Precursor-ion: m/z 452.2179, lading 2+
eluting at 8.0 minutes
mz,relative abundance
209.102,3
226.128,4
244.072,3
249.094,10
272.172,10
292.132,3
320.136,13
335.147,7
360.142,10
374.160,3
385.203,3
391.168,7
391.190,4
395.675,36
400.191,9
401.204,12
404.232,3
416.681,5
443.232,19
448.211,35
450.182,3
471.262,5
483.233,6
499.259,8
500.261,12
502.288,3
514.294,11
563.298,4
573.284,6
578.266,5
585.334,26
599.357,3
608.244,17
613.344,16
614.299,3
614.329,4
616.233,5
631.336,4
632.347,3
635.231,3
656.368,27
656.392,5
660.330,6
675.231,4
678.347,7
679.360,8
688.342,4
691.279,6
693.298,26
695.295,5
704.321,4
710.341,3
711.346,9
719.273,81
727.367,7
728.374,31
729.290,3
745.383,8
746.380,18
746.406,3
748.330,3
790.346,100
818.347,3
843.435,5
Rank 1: IVT[Dehydrated]C[Carbamidomethyl]GTDR
P(correct): 0.90
Competing matches: none close
Matched intensity: 28%; Backbone bonds with an ion: 6 of 7; From protein: Actin-related protein 2/3 complex subunit 1B (ARPC1B, O15143)
Annotated peaks:
ion	m/z
y7	790.346
y7++	395.675
y4	448.211
y5	608.244
y6	691.279
y3	391.190
y3-NH3	374.160
b6	614.299

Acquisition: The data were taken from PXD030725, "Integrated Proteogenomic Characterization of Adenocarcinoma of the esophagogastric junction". The sample originates from Homo sapiens. Conditions of this sample: material: esophagogastric junction tissue. Protease for the digest: trypsin. The instrument used was autoflex.